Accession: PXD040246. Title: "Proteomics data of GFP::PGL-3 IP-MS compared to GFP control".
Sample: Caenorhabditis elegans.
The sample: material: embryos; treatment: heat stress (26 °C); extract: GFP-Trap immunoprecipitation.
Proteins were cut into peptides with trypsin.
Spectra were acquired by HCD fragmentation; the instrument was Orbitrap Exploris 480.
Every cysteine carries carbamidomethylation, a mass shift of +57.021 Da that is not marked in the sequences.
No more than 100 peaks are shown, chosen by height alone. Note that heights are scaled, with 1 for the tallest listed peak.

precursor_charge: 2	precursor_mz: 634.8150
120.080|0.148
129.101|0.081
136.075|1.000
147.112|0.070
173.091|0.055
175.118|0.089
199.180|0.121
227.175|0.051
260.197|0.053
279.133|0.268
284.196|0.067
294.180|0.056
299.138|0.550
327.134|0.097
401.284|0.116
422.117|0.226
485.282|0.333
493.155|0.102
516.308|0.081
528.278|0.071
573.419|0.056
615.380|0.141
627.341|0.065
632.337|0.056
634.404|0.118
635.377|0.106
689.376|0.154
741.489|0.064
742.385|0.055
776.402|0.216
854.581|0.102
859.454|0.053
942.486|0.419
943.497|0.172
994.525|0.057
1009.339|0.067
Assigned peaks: 147.112 y1; 294.180 y2; 528.278 y4; 627.341 y5; 742.385 y6; 942.486 y8; 327.134 b2; 129.101 y1-H2O; 299.138 a2; 120.080 immonium F; 136.075 immonium Y; 943.497 y8 isotope
First choice: YYSLDVSFFK - 0.99
Theoretical neutral mass: 1267.6125 Da
Share of listed intensity explained: 50%
Backbone bonds with an ion: 6 of 9
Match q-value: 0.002
Protein match: COP9 signalosome complex subunit 5 (csn-5, P91001)
Organism: Caenorhabditis elegans
Precursor neutral mass: 1267.615 Da